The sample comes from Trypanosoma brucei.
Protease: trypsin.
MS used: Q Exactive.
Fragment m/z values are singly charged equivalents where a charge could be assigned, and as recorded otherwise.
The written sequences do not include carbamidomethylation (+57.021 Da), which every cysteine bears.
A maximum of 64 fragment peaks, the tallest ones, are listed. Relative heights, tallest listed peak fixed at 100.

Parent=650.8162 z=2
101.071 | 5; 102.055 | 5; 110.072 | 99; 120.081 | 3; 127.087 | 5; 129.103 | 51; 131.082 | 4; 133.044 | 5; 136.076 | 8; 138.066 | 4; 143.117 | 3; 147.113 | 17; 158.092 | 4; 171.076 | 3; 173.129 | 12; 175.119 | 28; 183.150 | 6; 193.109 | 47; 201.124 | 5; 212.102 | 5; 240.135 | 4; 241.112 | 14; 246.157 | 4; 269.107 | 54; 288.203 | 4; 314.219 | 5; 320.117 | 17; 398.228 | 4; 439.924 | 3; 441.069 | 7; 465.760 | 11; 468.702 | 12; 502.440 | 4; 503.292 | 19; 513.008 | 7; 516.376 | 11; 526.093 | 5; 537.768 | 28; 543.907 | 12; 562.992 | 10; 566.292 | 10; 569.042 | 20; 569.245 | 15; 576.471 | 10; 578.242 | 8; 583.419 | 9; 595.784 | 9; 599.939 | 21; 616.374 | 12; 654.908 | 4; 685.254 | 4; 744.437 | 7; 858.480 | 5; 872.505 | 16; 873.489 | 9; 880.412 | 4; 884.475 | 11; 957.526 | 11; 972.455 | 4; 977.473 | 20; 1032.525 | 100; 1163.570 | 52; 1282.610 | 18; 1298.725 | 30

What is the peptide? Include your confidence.
HMCQQLGTVAR [confident]

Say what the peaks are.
{"y9": 1032.525, "immonium H": 110.072, "b2": 269.107, "y10": 1163.570, "y1": 175.119, "y5": 503.292, "y8": 872.505, "a2": 241.112, "int(TV-CO)": 173.129, "y6": 616.374, "y7": 744.437, "immonium Q": 101.071, "int(TV)": 201.124, "immonium C(cam)": 133.044, "y1-NH3": 158.092, "y2": 246.157, "b5": 685.254}

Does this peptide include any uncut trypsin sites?
There are none.